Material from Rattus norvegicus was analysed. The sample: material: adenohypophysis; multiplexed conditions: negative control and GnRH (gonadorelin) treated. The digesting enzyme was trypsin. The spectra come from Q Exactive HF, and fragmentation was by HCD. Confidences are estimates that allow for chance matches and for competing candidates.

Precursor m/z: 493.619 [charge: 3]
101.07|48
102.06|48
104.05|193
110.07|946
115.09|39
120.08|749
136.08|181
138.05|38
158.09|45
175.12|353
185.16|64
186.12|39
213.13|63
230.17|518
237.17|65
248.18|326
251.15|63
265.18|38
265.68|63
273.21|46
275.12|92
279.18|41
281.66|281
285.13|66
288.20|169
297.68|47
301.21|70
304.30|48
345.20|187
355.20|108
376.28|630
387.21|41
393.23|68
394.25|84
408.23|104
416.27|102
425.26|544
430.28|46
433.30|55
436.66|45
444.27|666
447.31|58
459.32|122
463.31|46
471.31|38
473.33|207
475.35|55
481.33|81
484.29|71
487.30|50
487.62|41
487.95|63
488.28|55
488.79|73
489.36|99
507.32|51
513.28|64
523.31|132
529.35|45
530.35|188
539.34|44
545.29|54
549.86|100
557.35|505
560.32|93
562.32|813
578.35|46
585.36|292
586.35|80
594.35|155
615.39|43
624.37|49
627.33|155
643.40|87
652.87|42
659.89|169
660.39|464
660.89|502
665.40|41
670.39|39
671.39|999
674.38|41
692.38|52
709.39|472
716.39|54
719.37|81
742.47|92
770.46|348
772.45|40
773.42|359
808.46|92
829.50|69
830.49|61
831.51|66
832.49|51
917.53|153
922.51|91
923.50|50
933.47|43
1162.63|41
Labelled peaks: 175.12: y1, 288.20: y2, 425.26: y3, 213.13: y3^2, 562.32: y4, 281.66: y4^2, 709.39: y5, 355.20: y5^2, 808.46: y6, 922.51: y7, 345.20: b1, 444.27: b2, 557.35: b3, 671.39: b4, 770.46: b5, 917.53: b6, 652.87: b9^2, 158.09: y1-NH3, 408.23: y3-NH3, 545.29: y4-NH3, 539.34: b3-H2O, 416.27: a2, 529.35: a3, 742.47: a5, 251.15: internal-HL, 275.12: internal-HH, 285.13: internal-FH, 110.07: immonium H, 120.08: immonium F, 230.17: whole tag
Suggested sequence: (+229.16)-DVINVFHHLR, 0.99
PTMs: a TMT 6/10/11-plex tag on the N-terminus
Elemental formula: C65[13C]4H108N19[15N]O16
Cleavages seen: 9 of 9
Organism: Rattus norvegicus
Measured neutral mass: 1477.835 Da
Order not shown by the fragments: none